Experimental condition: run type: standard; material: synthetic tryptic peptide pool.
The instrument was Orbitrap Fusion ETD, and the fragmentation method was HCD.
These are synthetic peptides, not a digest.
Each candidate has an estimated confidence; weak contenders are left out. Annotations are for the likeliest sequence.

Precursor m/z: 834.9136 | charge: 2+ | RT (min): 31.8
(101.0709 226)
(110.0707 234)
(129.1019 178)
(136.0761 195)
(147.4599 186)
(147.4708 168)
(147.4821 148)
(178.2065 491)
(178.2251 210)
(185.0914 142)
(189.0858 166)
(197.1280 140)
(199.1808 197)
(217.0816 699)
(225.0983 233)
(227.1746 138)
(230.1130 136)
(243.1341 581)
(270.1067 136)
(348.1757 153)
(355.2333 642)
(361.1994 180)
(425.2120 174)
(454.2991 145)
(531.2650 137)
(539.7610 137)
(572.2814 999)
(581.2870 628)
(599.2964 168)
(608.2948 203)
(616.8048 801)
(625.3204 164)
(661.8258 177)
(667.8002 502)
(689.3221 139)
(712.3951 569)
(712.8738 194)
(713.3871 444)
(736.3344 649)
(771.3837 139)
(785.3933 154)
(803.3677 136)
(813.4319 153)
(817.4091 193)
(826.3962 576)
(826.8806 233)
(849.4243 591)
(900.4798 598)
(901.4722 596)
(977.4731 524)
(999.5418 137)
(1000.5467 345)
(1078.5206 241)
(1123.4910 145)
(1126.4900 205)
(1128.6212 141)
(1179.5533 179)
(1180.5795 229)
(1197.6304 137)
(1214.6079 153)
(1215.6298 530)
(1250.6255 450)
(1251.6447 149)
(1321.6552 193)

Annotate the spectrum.
101.07 Q immonium; 110.07 H immonium; 225.10 b2; 230.11 AAS internal; 243.13 y2-H2O; 348.18 y3; 425.21 b9^2+; 531.27 b11-NH3^2+; 539.76 b11^2+; 581.29 b12-H2O^2+; 616.80 b13-H2O^2+; 736.33 b8; 803.37 y8-NH3; 826.40 prec-NH3^2+; 849.42 b9; 977.47 b10; 1078.52 b11; 1179.55 b12; 1250.63 b13; 1251.64 b13 isotope; 1321.66 b14

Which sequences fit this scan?
HSPAGSQALQTTAASEL - 99%

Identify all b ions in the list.
b2, b8, b9, b10, b11, b12, b13 and b14.

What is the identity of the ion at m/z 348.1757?
Peak m/z 348.1757 -> y3: the last 3 residues (SEL), charge 1+.

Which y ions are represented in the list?
y3.